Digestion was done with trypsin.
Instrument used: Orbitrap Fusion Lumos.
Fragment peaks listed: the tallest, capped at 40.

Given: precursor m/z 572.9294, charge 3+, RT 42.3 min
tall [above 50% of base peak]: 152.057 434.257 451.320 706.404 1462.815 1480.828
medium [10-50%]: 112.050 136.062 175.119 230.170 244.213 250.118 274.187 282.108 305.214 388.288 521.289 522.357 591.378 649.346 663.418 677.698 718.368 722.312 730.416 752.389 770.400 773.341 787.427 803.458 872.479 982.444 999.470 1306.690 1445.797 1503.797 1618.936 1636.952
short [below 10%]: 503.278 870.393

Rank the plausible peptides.
(tmtpro)-ESQS(ph)PDS(ph)AK(tmtpro)
Match confidence: confident, 99%

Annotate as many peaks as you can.
451.320 [y1], 522.357 [y2], 434.257 [b1], 521.289 [b2], 649.346 [b3], 591.378 [y3-98], 706.404 [y4-98], 803.458 [y5-98], 503.278 [b2-18], 718.368 [b4-98], 305.214 [cleaved tag]

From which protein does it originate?
Isoform 5 of Sorbin and SH3 domain-containing protein 2 (Sorbs2, Q3UTJ2-5), residues 37 to 45; the same sequence is also encoded elsewhere (other genes: 2).